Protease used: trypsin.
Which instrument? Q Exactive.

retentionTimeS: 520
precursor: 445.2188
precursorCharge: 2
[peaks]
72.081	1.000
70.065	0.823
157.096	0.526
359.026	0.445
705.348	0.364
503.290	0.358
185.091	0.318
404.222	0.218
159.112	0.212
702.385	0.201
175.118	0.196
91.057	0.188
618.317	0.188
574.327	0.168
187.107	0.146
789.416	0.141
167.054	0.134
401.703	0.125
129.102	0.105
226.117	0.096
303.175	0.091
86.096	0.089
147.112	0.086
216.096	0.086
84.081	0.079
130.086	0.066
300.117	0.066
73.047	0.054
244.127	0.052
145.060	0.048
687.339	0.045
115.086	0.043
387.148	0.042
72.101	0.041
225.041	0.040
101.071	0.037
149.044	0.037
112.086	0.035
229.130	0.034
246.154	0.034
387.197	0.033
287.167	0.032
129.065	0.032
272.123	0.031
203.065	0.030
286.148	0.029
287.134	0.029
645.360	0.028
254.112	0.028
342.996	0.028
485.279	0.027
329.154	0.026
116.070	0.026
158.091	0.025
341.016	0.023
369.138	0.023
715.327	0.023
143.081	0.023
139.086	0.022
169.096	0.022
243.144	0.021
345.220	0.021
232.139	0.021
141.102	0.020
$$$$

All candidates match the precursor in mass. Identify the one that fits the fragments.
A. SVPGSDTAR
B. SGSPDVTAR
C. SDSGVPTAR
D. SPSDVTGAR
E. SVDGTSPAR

D, that is, SPSDVTGAR. The b and y ions that match come to 5 for A, 5 for B, 5 for C, 12 for D and 5 for E.

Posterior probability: 99%
Interpreted peaks:
70.065: P immonium
72.081: V immonium
101.071: int GA-CO
112.086: R-NH3 immonium
129.065: int GA
157.096: a2
158.091: y1-NH3
175.118: y1
185.091: b2
203.065: int SD
229.130: y2-NH3
243.144: y5-H2O²⁺
244.127: a3
246.154: y2
254.112: b3-H2O
272.123: b3
286.148: y3-NH3
300.117: int PSD
303.175: y3
369.138: b4-H2O
387.148: b4
387.197: y4-NH3
401.703: y8²⁺
404.222: y4
485.279: y5-H2O
503.290: y5
618.317: y6
687.339: y7-H2O
705.348: y7
715.327: b8
Further peaks fit a co-eluting peptide: VSGAAGTVAR (2+), giving b2 187.107, y3 345.220, y6 574.327, y7 645.360, y8 702.385, y9 789.416